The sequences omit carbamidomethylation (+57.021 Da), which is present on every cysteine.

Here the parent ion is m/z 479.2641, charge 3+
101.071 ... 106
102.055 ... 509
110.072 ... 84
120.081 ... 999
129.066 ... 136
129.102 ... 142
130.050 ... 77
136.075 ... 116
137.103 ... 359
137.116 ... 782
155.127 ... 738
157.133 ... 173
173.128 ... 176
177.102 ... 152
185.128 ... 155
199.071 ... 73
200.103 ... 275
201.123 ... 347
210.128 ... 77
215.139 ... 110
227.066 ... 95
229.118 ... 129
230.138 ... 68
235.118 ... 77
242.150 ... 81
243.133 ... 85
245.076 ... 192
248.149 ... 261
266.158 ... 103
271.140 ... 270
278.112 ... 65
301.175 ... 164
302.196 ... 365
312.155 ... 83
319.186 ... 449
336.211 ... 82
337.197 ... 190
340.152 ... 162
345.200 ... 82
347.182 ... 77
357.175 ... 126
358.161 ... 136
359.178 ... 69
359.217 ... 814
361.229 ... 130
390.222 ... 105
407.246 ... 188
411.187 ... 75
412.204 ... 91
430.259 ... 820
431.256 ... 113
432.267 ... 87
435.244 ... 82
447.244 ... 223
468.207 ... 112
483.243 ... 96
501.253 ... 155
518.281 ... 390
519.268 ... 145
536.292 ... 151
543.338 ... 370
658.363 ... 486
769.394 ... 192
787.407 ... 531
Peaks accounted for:
155.13  y1 +K[Label:13C(6)15N(2)]
302.20  y2 +F
359.22  y3 +G
543.34  y5 +LA
658.36  y6 +D
787.41  y7 +E
266.16  b2 +EK[Label:13C(6)15N(2)]
337.20  b3 +A
536.29  b5 +QA
137.12  y1-H2O
769.39  y7-H2O
248.15  b2-H2O
319.19  b3-H2O
447.24  b4-H2O
518.28  b5-H2O
519.27  b5-NH3
102.06  a1
129.07  internal AG
157.13  internal AL-CO
185.13  internal AL
200.10  internal AQ
201.12  internal DL-CO
215.14  internal LE-CO
227.07  internal ED-H2O
229.12  internal DL
242.15  internal LAG
243.13  internal LE
245.08  internal ED
271.14  internal AQA
336.21  internal K[Label:13C(6)15N(2)]AQ
340.15  internal LED-H2O
357.18  internal DLAG
358.16  internal LED
407.25  internal K[Label:13C(6)15N(2)]AQA
101.07  Q immonium
120.08  F immonium
Match: EK[Label:13C(6)15N(2)]AQALEDLAGFK[Label:13C(6)15N(2)] (0.99)
Formula: C51[13C]12H102N12[15N]4O21
Calculated monoisotopic mass: 1434.7689 Da
Cleavages seen: 9 of 12
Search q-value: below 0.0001
Protein match: Proliferation marker protein Ki-67 (MKI67, P46013)
Protein's organism: Homo sapiens
Observed mass: 1434.770 Da
Residues the ladder does not order: E1-K2, Q4-A5, L9-A10

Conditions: The analysed material came from Homo sapiens. Conditions of this sample: strain: HEK293T; material: nuclear extract pull-down; extract: mononucleosome pull-down, in-gel digest; bait: H2AK119ub1 mononucleosome and unmodified H2A mononucleosome mixed. Proteins were cut into peptides with trypsin. Instrument used: Q Exactive. Fragmentation used: HCD.